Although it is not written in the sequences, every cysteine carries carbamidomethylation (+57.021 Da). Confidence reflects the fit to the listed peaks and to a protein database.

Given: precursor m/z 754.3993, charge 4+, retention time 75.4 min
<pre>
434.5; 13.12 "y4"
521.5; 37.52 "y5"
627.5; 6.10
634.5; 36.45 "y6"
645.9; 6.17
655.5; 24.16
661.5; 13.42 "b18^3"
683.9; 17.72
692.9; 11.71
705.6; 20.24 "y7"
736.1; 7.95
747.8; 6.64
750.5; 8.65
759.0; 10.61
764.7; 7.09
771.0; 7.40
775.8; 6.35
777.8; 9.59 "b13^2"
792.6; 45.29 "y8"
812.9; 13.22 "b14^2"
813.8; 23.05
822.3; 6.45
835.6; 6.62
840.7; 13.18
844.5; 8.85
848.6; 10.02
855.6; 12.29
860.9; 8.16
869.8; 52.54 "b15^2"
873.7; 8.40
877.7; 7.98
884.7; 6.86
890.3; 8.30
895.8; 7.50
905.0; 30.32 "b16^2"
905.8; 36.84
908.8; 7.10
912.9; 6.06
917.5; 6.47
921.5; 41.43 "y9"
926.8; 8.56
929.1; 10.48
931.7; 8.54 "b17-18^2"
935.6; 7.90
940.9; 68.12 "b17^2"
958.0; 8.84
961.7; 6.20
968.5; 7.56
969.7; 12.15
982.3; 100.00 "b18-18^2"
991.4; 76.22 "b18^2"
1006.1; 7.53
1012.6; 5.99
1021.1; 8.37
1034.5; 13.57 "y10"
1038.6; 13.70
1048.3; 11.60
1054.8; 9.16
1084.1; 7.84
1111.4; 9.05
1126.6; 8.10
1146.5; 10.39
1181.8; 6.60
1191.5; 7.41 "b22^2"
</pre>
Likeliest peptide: LAQQEKEEQERIAALAATLESALSSTAR (99%)
PTMs: none
Chemical formula: C126H216N38O47
Monoisotopic mass: 3013.5680 Da
Matched intensity: 56%
Bonds covered: 12 of 27
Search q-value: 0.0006
From protein: MICOS complex subunit MIC60 (IMMT, A0A6J0TVT4)
Location: 202-229
Observed mass: 3013.568 Da

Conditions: This sample is of Pogona vitticeps origin. Protein cleavage by trypsin. These spectra were measured on Orbitrap Fusion Lumos. Low-resolution MS/MS; allow 0.5 m/z on fragment masses.